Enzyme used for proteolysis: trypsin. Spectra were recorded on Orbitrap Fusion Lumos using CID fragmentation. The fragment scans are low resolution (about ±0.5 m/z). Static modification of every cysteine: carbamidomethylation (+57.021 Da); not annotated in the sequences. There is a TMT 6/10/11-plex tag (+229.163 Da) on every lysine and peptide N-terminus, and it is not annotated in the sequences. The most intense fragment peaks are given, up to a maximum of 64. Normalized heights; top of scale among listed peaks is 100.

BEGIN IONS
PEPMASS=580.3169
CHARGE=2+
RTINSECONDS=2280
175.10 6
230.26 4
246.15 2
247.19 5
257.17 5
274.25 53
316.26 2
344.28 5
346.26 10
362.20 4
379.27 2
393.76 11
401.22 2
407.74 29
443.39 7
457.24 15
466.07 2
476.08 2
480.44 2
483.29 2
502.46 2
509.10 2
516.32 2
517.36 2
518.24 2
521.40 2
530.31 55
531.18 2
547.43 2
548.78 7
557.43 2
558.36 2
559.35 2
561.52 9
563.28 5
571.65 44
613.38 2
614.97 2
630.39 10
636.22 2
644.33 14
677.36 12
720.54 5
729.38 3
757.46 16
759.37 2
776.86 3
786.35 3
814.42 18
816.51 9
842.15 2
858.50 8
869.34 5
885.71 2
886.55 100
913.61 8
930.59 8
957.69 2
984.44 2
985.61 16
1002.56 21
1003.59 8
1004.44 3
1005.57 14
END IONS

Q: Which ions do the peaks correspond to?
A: 175.10 is y1; 274.25 is y2; 630.39 is y5; 816.51 is y7; 344.28 is b1; 401.22 is b2; 530.31 is b3; 644.33 is b4; 757.46 is b5; 886.55 is b6; 985.61 is b7; 257.17 is y2-NH3; 613.38 is y5-NH3; 316.26 is a1; 502.46 is a3; 858.50 is a6; 571.65 is parent-H2O++; 531.18 is b3 isotope

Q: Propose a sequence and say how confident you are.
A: NGENLEVR - 99%

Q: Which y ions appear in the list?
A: y1, y2, y5 and y7.

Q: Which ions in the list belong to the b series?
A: b1, b2, b3, b4, b5, b6 and b7.